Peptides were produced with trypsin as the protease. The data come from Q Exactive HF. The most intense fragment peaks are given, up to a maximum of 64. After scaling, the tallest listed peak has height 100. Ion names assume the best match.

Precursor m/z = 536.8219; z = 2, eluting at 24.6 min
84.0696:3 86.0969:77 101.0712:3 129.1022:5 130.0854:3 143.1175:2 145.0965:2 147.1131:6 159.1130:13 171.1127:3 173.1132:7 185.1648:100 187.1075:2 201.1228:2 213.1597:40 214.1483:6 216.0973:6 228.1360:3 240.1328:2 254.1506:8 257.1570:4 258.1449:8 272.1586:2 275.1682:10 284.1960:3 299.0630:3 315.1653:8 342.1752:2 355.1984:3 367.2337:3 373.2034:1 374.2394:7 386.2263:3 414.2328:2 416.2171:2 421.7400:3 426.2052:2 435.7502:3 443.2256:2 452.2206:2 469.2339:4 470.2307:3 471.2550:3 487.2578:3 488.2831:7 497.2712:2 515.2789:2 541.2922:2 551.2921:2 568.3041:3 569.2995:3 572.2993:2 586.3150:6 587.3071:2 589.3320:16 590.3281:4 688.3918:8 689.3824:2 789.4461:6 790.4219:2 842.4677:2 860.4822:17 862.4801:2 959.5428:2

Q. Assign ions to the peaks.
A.
147.1131,y1 +K
275.1682,y2 +Q
374.2394,y3 +V
488.2831,y4 +N
589.3320,y5 +T
688.3918,y6 +V
789.4461,y7 +T
860.4822,y8 +A
959.5428,y9 +V
213.1597,b2 +IV
284.1960,b3 +A
129.1022,y1-H2O
130.0854,y1-NH3
258.1449,y2-NH3
471.2550,y4-NH3
572.2993,y5-NH3
386.2263,y7-H2O(2+)
842.4677,y8-H2O
421.7400,y8-H2O(2+)
367.2337,b4-H2O
185.1648,a2
143.1175,int. VA-CO
171.1127,int. VA
201.1228,int. TV
216.0973,int. TN
228.1360,int. VQ
254.1506,int. VAT-H2O
272.1586,int. VAT
315.1653,int. VTN
342.1752,int. NVQ
414.2328,int. VTNV
443.2256,int. TNVQ
86.0969,imm L/I
101.0712,imm Q

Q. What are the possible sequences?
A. IVATVTNVQK
Conf.: 0.99

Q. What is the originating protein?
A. Alanine--tRNA ligase (alaS, Q04JW5, Streptococcus pneumoniae), residues 520 to 529.